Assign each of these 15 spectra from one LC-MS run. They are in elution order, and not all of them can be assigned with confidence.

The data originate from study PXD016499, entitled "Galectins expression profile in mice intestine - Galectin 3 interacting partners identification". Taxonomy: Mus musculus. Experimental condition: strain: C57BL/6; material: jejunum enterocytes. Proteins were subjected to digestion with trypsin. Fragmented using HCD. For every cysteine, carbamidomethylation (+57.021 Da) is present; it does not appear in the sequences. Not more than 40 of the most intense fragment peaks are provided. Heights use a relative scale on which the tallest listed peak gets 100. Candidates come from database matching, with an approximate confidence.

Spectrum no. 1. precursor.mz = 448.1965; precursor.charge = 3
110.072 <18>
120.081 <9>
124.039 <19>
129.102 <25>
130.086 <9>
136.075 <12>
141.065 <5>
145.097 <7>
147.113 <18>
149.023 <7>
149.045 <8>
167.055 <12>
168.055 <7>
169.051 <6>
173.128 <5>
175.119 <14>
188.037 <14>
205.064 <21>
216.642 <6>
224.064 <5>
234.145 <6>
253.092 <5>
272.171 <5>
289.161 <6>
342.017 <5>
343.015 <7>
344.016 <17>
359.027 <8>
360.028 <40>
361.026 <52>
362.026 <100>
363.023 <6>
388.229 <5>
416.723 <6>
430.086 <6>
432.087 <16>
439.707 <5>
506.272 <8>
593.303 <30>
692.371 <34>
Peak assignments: 147.113 [y1 +K]; 129.102 [y1-18]; 130.086 [y1-17]; 145.097 [a2]; 110.072 [Imm-H]; 120.081 [Imm-F]; 136.075 [Imm-Y]
Peptide: TADHQYM[+15.9949]EGFK - low
Precursor neutral mass: 1341.568 Da

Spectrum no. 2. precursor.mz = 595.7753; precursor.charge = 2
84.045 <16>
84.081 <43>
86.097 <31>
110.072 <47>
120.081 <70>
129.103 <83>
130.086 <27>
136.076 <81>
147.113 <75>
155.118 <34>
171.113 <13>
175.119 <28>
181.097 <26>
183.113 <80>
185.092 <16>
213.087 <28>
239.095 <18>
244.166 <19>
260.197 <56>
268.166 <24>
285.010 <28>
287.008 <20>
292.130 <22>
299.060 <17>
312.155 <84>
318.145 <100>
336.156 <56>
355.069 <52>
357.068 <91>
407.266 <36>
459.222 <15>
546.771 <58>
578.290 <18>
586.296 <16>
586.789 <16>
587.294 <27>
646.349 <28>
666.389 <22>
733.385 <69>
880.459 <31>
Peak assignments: none
Peptide: not identified
Precursor neutral mass: 1189.536 Da

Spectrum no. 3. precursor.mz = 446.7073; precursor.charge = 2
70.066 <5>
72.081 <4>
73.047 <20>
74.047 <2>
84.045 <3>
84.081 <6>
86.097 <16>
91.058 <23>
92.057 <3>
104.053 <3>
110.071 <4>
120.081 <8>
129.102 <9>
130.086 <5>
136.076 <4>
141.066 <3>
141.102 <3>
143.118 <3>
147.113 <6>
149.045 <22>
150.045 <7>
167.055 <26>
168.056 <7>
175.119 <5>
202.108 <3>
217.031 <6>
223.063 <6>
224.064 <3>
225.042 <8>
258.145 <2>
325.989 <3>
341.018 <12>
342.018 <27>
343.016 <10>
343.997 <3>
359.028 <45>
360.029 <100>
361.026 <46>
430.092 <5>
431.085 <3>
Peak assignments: 147.113 [y1 +K]; 129.102 [y1-18]; 130.086 [y1-17]; 258.145 [a3]; 72.081 [Imm-V]; 84.081 [Imm-K-17]; 104.053 [Imm-M]
Peptide: ADVDMVDK - very low
Precursor neutral mass: 891.400 Da

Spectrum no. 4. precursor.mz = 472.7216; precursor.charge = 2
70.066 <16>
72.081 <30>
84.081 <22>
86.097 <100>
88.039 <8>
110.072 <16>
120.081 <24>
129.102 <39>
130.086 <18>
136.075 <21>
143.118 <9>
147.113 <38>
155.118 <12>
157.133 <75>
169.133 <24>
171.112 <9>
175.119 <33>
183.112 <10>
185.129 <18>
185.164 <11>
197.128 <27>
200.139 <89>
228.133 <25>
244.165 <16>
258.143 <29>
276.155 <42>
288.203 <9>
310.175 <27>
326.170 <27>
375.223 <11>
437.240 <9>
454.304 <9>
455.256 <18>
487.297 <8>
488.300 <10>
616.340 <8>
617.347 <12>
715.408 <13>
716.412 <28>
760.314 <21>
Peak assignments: 147.113 [y1 +K]; 310.175 [y2 +Y]; 760.314 [y6]; 185.129 [b2 +AL]; 129.102 [y1-18]; 130.086 [y1-17]; 157.133 [a2]; 84.081 [Imm-K-17]; 86.097 [Imm-L/I]; 88.039 [Imm-D]; 136.075 [Imm-Y]
Peptide: ALGDYDYK - high
Monoisotopic mass: 943.4287 Da
Precursor neutral mass: 943.429 Da
Order taken from the database: A1-L2, G3-D6

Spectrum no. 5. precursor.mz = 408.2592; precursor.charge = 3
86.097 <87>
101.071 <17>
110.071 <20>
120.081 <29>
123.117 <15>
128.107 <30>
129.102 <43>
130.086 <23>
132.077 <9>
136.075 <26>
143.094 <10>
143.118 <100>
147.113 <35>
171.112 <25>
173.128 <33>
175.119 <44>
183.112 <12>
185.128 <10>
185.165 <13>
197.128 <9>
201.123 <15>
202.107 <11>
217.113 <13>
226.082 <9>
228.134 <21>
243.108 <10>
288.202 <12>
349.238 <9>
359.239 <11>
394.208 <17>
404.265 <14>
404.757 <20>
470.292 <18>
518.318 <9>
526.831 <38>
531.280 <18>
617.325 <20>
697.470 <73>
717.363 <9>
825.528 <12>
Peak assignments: 175.119 [y1 +R]; 288.202 [y2 +I]; 359.239 [y3 +A]; 697.470 [y6 +PLK]; 349.238 [y6(2+)]; 825.528 [y7 +Q]; 470.292 [y8(2+) +N]; 526.831 [y9(2+) +L]; 171.112 [b2 +AV]; 404.757 [y7-17(2+)]; 518.318 [y9-17(2+)]; 143.118 [a2]; 185.128 [int AI]; 228.134 [int LN]; 243.108 [int NQ]; 86.097 [Imm-L/I]; 101.071 [Imm-Q]
Peptide: AVLNQPLKAIR - very high
Monoisotopic mass: 1221.7557 Da
Precursor neutral mass: 1221.756 Da
Order taken from the database: A1-V2, P6-K8

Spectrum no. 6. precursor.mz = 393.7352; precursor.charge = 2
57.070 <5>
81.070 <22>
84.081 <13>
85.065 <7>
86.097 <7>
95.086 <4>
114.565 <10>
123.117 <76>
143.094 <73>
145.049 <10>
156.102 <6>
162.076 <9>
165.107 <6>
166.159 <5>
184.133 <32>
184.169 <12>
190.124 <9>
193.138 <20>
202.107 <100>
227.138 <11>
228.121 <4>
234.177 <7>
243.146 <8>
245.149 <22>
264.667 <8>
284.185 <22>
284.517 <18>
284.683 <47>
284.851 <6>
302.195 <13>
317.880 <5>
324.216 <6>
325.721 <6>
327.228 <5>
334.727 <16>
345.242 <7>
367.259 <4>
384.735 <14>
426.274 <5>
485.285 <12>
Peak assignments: none
Peptide: none found
Precursor neutral mass: 785.456 Da

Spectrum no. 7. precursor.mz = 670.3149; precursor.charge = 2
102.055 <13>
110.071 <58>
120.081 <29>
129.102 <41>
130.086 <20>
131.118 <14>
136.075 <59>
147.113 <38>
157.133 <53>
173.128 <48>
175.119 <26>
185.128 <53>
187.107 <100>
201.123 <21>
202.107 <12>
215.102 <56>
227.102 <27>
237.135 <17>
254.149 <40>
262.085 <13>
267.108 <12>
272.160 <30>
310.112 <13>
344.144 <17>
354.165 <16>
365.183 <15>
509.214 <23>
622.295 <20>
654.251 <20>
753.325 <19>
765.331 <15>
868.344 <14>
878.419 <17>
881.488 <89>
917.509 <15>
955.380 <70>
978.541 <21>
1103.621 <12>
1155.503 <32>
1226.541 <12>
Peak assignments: 147.113 [y1 +K]; 365.183 [y3 +SM]; 654.251 [y5 +CE]; 753.325 [y6 +V]; 868.344 [y7 +D]; 955.380 [y8 +S]; 1155.503 [y10 +SI]; 1226.541 [y11 +A]; 185.128 [b2 +IA]; 272.160 [b3 +S]; 129.102 [y1-18]; 130.086 [y1-17]; 254.149 [b3-18]; 157.133 [a2]; 102.055 [Imm-E]
Peptide: IASISDVCESMK - very high
Monoisotopic mass: 1338.6159 Da
Precursor neutral mass: 1338.615 Da
Order taken from the database: C8-E9, S10-M11

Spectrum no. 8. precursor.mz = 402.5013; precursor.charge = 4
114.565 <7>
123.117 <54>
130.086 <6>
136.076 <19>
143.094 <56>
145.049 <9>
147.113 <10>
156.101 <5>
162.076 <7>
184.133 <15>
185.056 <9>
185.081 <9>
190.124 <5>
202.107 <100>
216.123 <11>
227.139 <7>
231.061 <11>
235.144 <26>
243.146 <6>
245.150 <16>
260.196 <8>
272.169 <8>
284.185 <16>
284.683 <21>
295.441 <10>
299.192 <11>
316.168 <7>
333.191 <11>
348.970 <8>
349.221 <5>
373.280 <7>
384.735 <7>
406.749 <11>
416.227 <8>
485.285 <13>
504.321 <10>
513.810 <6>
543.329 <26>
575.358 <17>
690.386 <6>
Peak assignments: none
Peptide: none found
Precursor neutral mass: 1605.976 Da

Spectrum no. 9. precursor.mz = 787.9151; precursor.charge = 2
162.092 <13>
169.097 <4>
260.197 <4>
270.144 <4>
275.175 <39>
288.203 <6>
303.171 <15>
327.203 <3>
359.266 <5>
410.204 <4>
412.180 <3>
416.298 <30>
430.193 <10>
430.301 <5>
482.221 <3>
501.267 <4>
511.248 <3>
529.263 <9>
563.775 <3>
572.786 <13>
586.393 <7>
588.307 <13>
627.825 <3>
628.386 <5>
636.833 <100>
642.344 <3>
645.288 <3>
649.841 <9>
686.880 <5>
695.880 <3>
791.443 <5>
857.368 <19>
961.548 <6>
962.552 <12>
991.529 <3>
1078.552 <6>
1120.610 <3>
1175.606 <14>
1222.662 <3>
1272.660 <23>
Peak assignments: none
Peptide: no peptide assigned
Precursor neutral mass: 1573.816 Da

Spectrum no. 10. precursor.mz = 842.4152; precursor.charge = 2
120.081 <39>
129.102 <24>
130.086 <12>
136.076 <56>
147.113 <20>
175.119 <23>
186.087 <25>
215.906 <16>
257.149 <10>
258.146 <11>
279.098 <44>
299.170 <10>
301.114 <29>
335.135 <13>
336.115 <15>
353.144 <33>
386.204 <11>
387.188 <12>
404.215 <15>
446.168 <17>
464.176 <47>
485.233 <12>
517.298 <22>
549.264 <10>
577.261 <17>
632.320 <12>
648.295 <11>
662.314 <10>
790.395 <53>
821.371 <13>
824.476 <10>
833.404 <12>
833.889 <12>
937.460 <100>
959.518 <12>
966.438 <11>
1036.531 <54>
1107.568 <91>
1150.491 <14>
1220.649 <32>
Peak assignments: 147.113 [y1 +K]; 404.215 [y3 +QE]; 517.298 [y4 +L]; 632.320 [y5 +D]; 790.395 [y7 +GT]; 937.460 [y8 +F]; 1036.531 [y9 +V]; 1107.568 [y10 +A]; 1220.649 [y11 +I]; 279.098 [b2 +YD]; 336.115 [b3 +G]; 464.176 [b4 +Q]; 577.261 [b5 +I]; 648.295 [b6 +A]; 129.102 [y1-18]; 130.086 [y1-17]; 258.146 [y2-18]; 386.204 [y3-18]; 387.188 [y3-17]; 446.168 [b4-18]; 549.264 [a5]; 833.404 [p-18(2+)]; 186.087 [int GQ]; 299.170 [int GQI]; 301.114 [int DGQ]; 120.081 [Imm-F]; 136.076 [Imm-Y]
Peptide: YDGQIAVFGTDLQEK - very high
Monoisotopic mass: 1682.8152 Da
Precursor neutral mass: 1682.816 Da
Order taken from the database: Y1-D2, G9-T10, Q13-E14

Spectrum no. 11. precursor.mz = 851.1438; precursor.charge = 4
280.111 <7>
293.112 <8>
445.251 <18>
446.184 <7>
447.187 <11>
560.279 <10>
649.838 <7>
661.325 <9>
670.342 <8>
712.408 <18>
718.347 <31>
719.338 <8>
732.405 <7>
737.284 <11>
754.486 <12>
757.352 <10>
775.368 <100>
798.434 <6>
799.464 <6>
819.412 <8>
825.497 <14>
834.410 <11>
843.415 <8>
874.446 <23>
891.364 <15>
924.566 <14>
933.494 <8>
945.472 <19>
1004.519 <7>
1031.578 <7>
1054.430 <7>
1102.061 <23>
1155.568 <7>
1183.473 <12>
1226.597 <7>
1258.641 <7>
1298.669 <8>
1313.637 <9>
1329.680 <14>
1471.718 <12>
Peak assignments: none
Peptide: unidentified
Precursor neutral mass: 3400.546 Da

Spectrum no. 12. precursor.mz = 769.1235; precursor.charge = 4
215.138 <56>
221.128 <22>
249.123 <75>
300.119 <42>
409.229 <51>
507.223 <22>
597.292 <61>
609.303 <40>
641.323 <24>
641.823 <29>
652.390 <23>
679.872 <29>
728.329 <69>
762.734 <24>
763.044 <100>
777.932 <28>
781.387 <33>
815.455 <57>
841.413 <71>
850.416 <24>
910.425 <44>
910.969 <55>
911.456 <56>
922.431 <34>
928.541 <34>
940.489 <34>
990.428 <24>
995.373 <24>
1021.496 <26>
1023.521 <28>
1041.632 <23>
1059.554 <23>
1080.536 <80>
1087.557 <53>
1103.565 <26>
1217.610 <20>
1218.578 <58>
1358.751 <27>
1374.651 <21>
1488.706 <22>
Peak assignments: 652.390 [y5]; 815.455 [y6 +Y]; 928.541 [y7 +I]; 1041.632 [y8 +L]; 1358.751 [y11 +STE]; 679.872 [y11(2+)]; 777.932 [y13(2+) +PV]; 850.416 [y21(3+)]; 1217.610 [y20-18(2+)]; 507.223 [b4-18]; 249.123 [a2]
Peptide: EFFTPWHDSQEDPVSTELIYHQVLR - high
Monoisotopic mass: 3072.4618 Da
Precursor neutral mass: 3072.465 Da
Order taken from the database: E1-T4, P5-D12, P13-V14, S15-E17, H21-R25

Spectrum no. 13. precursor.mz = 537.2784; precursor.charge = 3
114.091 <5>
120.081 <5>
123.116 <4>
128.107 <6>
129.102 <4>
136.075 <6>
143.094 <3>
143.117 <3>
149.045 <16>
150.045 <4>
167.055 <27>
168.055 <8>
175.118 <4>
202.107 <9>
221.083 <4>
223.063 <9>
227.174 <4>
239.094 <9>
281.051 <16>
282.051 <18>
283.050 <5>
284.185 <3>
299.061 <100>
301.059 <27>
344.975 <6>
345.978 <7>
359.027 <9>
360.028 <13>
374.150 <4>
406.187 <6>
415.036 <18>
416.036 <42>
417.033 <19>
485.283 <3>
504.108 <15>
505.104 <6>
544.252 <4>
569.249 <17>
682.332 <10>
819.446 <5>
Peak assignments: 175.118 [y1 +R]; 406.187 [y3 +AC]; 569.249 [y4 +Y]; 682.332 [y5 +L]; 544.252 [b5]; 143.117 [a2]; 136.075 [Imm-Y]
Peptide: AVCNVIASLLYACR - high
Monoisotopic mass: 1608.8116 Da
Precursor neutral mass: 1608.813 Da
Order taken from the database: A1-V5, I6-L9, A12-C13

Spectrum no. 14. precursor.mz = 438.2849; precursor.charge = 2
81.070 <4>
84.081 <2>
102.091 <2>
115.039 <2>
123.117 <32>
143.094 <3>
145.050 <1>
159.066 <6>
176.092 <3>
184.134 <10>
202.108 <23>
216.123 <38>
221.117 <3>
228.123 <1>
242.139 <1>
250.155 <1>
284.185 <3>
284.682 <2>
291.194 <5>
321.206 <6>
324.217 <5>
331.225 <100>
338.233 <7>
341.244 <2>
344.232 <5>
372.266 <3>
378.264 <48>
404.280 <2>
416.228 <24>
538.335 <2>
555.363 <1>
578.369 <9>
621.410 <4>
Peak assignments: none
Peptide: no reliable match
Precursor neutral mass: 874.555 Da

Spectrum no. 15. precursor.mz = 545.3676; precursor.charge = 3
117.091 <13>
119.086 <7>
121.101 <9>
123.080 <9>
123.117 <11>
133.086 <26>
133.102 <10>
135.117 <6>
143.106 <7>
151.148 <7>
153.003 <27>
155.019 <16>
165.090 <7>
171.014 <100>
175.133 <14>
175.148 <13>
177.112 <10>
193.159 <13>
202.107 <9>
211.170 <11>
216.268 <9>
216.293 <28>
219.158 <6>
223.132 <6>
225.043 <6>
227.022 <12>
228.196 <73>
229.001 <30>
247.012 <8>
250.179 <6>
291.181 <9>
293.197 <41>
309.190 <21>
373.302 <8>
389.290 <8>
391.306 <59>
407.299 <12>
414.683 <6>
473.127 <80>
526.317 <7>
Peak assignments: none
Peptide: no peptide assigned
Precursor neutral mass: 1633.081 Da